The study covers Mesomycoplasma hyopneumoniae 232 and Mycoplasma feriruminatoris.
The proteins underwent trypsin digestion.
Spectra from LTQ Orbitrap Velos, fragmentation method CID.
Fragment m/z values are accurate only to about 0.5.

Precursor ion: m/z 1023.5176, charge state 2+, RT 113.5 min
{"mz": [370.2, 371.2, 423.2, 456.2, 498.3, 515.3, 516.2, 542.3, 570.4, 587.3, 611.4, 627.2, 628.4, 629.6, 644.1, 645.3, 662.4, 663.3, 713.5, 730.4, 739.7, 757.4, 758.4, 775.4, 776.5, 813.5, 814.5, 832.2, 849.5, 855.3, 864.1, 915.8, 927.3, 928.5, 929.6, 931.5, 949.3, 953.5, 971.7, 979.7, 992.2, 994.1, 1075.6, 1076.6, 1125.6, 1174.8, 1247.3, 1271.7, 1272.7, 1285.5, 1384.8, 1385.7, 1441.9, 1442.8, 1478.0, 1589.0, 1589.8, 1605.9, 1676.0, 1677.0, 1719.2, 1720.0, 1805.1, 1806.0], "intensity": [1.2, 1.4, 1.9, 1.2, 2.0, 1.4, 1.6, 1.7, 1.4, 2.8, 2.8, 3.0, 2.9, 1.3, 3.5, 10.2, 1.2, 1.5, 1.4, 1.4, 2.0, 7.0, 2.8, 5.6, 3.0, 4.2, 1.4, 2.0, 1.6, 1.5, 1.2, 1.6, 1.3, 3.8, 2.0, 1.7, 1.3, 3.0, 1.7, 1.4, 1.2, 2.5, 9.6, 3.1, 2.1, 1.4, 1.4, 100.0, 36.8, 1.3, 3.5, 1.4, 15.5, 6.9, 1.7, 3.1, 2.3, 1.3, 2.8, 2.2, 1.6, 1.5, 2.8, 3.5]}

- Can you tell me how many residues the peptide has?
  17 residues long.

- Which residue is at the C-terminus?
  K = lysine.

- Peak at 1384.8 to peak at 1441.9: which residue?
  A gap of 57.1 fits glycine (G), residue mass 57.0.

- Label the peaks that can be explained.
  813.5	y6
928.5	y7
1075.6	y8
1271.7	y10
1384.8	y11
1441.9	y12
1589.0	y13
1676.0	y14
1805.1	y15
775.4	b7
587.3	b5-H2O
645.3	b6-NH3
757.4	b7-H2O
953.5	b9-H2O
776.5	b7 iso1
814.5	y6 iso1
929.6	y7 iso1
1076.6	y8 iso1
1272.7	y10 iso1
1385.7	y11 iso1
1442.8	y12 iso1
1589.8	y13 iso1
1677.0	y14 iso1
1806.0	y15 iso1

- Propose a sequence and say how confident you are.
  QLESFGLPVFDNFEIYK
Estimated confidence: near certain, 99%